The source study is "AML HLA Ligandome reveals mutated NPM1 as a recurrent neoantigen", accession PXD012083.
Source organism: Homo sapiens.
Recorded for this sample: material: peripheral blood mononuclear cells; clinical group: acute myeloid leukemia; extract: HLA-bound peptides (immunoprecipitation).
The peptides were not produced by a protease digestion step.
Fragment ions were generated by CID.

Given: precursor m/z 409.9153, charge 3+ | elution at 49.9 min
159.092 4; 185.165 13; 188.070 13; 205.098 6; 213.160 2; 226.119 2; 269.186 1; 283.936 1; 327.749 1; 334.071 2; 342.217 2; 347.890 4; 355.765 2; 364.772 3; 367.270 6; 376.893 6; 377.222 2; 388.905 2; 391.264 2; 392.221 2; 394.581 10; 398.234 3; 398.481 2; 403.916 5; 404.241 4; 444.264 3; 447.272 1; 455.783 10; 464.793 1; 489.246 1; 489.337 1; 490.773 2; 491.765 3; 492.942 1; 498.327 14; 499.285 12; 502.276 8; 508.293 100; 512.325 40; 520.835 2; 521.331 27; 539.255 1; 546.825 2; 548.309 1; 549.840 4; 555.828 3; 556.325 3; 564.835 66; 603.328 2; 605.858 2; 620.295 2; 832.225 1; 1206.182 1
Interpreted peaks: 205.098 is y1+ +W, 603.328 is y4+ +REL, 444.264 is y6++ +RK, 508.293 is y7++ +Q, 564.835 is y8++ +I, 376.893 is y8+++, 213.160 is b2+ +VI, 391.264 is b6++, 455.783 is b7++ +E, 512.325 is b8++ +L, 499.285 is y7-H2O++, 555.828 is y8-H2O++, 556.325 is y8-NH3++, 447.272 is b7-NH3++, 185.165 is a2+, 403.916 is parent-H2O+++, 404.241 is parent-NH3+++, 159.092 is imm W
Best candidate: VIQRKRELW, 0.99
Modified residues: none | Chemical formula: C56H94N18O13 | Monoisotopic mass: 1226.7248 Da | Mass error: -0.6 ppm | Explained intensity: 68% | Cleavages seen: 7 of 8 | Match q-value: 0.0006 | Protein match: Protein PET100 homolog, mitochondrial (PET100, P0DJ07) | Protein positions: 34-42 | Protein's organism: Homo sapiens | Measured neutral mass: 1226.724 Da | Stretches of unproven order: R4-K5